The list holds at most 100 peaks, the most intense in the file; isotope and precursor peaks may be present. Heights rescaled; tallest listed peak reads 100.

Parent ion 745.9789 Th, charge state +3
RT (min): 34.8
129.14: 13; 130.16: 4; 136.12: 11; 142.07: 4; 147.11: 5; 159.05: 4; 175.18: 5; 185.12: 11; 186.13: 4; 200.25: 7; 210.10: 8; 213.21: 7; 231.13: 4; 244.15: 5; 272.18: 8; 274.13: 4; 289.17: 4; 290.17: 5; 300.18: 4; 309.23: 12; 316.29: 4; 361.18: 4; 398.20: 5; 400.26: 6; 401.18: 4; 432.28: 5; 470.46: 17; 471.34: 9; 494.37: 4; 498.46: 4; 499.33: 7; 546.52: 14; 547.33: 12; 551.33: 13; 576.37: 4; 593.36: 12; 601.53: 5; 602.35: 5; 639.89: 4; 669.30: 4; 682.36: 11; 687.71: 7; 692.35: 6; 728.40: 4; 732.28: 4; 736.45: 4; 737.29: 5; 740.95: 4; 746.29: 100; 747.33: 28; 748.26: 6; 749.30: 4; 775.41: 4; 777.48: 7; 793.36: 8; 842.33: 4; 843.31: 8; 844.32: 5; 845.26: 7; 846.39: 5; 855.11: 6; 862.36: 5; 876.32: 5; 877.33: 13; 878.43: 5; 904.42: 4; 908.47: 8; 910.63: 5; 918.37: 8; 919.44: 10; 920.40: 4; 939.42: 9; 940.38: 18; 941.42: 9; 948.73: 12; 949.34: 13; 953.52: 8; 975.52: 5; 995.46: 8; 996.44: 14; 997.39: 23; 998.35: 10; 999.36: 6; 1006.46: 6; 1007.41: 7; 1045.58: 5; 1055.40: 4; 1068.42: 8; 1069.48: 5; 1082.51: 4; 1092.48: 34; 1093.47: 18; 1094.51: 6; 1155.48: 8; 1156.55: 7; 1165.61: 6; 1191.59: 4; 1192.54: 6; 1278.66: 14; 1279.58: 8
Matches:
1. KEDSC[Carbamidomethyl]Q[Deamidated]LGYSAGPC[Carbamidomethyl]MGMTSR: 75%
2. KEDSC[Carbamidomethyl]QLGYSAGPC[Carbamidomethyl]MGMTSR isolated at M+1: 10%
Deamidation and a 13C precursor both add about 1 Da.
Protein match: Protein AMBP (AMBP, P02760)
Identified fragments for the leading candidate: 136.12 [imm. Y], 175.18 [y1], 244.15 [y2-H2O], 470.46 [y8++], 494.37 [y4], 551.33 [y5], 682.36 [y6], 732.28 [b6-NH3], 842.33 [y7], 843.31 [b15++], 862.36 [b7], 919.44 [b8], 920.40 [b8 13C], 939.42 [y8], 996.44 [y9], 1082.51 [b9]

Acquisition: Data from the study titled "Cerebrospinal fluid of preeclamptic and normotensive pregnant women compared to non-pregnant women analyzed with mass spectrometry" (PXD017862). The sample material stems from Homo sapiens. The study asks whether pregnancy-related proteins in cerebrospinal fluid are associated with preeclampsia. CSF collected at spinal anesthesia from preeclamptic women, normotensive pregnant women and non-pregnant women was compared by label-free proteomics. Sample conditions: material: cerebrospinal fluid. Enzyme: trypsin. The mass spectrometer used was Orbitrap Fusion Lumos, with HCD as the fragmentation method. Low-resolution MS/MS; allow 0.5 m/z on fragment masses.